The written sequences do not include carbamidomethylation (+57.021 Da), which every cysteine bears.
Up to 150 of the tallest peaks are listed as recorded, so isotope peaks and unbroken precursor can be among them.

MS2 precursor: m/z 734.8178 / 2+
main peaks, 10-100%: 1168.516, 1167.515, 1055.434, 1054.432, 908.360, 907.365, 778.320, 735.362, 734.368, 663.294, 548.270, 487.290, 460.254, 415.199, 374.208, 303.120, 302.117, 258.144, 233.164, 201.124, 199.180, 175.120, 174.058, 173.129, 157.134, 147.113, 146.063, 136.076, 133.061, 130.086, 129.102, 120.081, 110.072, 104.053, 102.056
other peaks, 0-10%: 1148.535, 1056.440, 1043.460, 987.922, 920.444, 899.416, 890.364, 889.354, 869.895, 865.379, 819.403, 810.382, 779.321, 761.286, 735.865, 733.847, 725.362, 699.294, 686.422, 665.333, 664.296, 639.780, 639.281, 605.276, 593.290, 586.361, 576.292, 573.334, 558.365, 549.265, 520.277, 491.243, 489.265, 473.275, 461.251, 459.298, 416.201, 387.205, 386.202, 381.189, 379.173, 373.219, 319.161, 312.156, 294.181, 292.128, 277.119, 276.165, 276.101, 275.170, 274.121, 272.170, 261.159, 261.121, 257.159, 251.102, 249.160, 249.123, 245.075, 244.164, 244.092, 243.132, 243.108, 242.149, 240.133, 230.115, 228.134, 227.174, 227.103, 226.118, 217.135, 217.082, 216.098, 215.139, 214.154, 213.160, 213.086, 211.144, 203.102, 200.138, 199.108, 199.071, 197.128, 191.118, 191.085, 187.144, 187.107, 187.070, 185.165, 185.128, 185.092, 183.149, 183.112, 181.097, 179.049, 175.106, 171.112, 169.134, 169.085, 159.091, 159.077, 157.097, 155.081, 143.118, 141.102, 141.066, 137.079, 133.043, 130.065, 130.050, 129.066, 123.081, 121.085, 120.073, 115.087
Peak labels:
| m/z | ion |
|---|---|
| 147.113 | y1 +K |
| 275.170 | y2 +Q |
| 491.243 | y4 +SE |
| 548.270 | y5 +G |
| 663.294 | y6 +D |
| 778.320 | y7 +D |
| 907.365 | y8 +E |
| 1054.432 | y9 +F |
| 1167.515 | y10 +L |
| 174.058 | b1 +[Acetyl]-M |
| 302.117 | b2 +Q |
| 415.199 | b3 +L |
| 129.102 | y1-H2O |
| 130.086 | y1-NH3 |
| 257.159 | y2-H2O |
| 258.144 | y2-NH3 |
| 386.202 | y3-H2O |
| 761.286 | y7-NH3 |
| 889.354 | y8-H2O |
| 639.281 | y11-H2O^2+ |
| 146.063 | a1 |
| 274.121 | a2 |
| 199.071 | int SE-H2O |
| 214.154 | int QL-CO |
| 217.082 | int SE |
| 233.164 | int LF-CO |
| 242.149 | int QL |
| 245.075 | int ED |
| 249.123 | int FE-CO |
| 261.159 | int LF |
| 277.119 | int FE |
| 102.056 | imm. E |
| 104.053 | imm. M |
| 120.081 | imm. F |
| 121.085 | imm. F isotope |
| 303.120 | b2 isotope |
| 387.205 | y3-H2O isotope |
| 416.201 | b3 isotope |
| 639.780 | y11-H2O^2+ isotope |
| 664.296 | y6 isotope |
| 779.321 | y7 isotope |
| 890.364 | y8-H2O isotope |
| 1055.434 | y9 isotope |
| 1056.440 | y9 2nd isotope |
| 1168.516 | y10 isotope |
Likeliest peptide: [Acetyl]-MQLFEDDGSEQK (confidence 99%)
Molecular formula: C61H93N15O25S; Share of listed intensity explained: 50%; Cleavages seen: 10 of 11; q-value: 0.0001; Protein: Uncharacterized protein (GL50803_0010136, A8BDB8); Location: 1-12; Observed mass: 1467.621 Da; Order not shown by the fragments: S9-E10

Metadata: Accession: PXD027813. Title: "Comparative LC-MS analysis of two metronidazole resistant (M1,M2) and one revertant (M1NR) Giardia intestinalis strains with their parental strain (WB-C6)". Taxonomy: Giardia lamblia ATCC 50803. Proteomic comparison of two UV-mutagenesis-derived, in vitro selected metronidazole-resistant Giardia intestinalis lines (M1, M2) and a spontaneous sensitive revertant (M1NR) with their parental line WB-C6, to find changes underlying metronidazole resistance. Four replicates per line were grown without metronidazole; M1 was also grown with 20 µM metronidazole. The sample: material: trophozoite cells; medium: TYI-S-33; strain: WB-C6; genotype: parental, metronidazole sensitive. Digestion was done with trypsin. Fragmentation was carried out by HCD, with Q Exactive Plus as the instrument.